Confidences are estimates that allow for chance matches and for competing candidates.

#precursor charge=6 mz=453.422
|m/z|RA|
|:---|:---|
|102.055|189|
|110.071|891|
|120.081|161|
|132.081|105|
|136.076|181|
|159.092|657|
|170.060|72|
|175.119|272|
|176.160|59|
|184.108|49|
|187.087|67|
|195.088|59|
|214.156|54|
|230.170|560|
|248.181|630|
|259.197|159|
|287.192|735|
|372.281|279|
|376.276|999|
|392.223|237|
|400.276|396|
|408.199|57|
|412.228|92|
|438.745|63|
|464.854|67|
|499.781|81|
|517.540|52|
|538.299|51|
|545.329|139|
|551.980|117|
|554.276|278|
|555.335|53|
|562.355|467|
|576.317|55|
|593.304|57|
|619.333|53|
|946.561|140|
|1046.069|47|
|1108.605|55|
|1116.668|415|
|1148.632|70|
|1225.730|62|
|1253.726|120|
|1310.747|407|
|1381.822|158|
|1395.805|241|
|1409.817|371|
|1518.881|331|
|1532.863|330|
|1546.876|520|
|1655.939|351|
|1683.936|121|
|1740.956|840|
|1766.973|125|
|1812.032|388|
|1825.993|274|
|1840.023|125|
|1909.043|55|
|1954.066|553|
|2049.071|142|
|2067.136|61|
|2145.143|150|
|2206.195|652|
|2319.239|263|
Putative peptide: (+229.16)-ETEK(+229.16)LGHGVHHGVNEAWK(+229.16) (0.99)
Monoisotopic mass: 2714.4861 Da | Bonds covered: 12 of 17 | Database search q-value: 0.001 | Protein: Suprabasin (SBSN, Q6UWP8) | Neutral mass: 2714.488 Da
Fragment matches:
y_1: 376.276
y_2: 562.355
y_5++: 438.745
b_4: 946.561
b_6: 1116.668
b_7: 1253.726
b_8: 1310.747
b_9: 1409.817
b_10: 1546.876
b_11: 1683.936
b_12: 1740.956
b_13: 1840.023
b_14: 1954.066
y_2-NH3: 545.329
y_8-H2O++: 576.317
a_7: 1225.730
a_9: 1381.822
a_10: 1518.881
a_11: 1655.939
a_13: 1812.032
GH internal: 195.088
HGVN internal: 408.199
immonium E: 102.055
immonium H: 110.071
immonium W: 159.092
whole tag: 230.170

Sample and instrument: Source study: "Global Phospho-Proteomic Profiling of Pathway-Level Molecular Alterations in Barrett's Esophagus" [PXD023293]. The sample was obtained from Homo sapiens. Pilot study mapping proteome and phosphoproteome changes in Barrett's esophagus lesions versus paired adjacent normal squamous tissue and biopsies from non-Barrett's patients. Two cohorts of ten biopsies each (discovery, deeply fractionated; validation, shallow) were TMT-multiplexed, with phosphopeptide enrichment. Sample details: material: esophageal biopsy; multiplexed: Barrett's esophagus, paired adjacent normal and non-Barrett's control biopsies. The sample was digested using trypsin. Instrument | Q Exactive HF-X. Multiply charged fragments may be listed at their singly charged m/z, since the data were charge-deconvoluted.